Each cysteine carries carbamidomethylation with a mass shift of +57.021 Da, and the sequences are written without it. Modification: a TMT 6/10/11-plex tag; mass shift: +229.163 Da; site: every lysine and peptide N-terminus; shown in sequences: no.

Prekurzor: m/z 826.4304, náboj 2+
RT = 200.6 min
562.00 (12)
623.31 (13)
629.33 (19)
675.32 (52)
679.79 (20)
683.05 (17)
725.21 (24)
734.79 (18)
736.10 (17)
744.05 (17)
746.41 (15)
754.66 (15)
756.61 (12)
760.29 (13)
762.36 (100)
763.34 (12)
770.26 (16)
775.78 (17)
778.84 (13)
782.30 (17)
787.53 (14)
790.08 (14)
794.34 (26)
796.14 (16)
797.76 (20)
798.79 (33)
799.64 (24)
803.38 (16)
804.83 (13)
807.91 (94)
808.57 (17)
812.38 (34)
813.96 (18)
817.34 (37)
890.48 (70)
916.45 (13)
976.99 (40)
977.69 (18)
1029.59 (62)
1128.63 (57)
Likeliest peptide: ATCISPGLVETQF
Assignment confidence: firm
Next best: none
Mods: only the fixed ones; Formula: C70[13C]4H119N16[15N]O23S; Share of listed intensity explained: 39%; Cleavages seen: 5 of 12; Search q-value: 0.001; Protein match: Dehydrogenase/reductase SDR family member 11 (Dhrs11, G3V978); Protein positions: 263-275; Taxon: Rattus norvegicus; Observed mass: 1650.846 Da
Ions assigned: {"623.31": "y5", "675.32": "b4", "762.36": "b5", "763.34": "b5 M+1", "817.34": "prec-H2O 2+", "890.48": "y8", "916.45": "b7", "1029.59": "b8", "1128.63": "b9"}

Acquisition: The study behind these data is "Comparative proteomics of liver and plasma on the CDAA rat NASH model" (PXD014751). The sample was prepared from Rattus norvegicus. Sample details: strain: Han Wistar (RjHan:WI); time: 12 weeks on diet; diet: CDAA and CSAA animals mixed in one TMT plex. Proteolysis was carried out with trypsin. Tandem mass spectra were obtained on Orbitrap Fusion Lumos by means of CID fragmentation. Expect fragment mass errors of up to 0.5 m/z.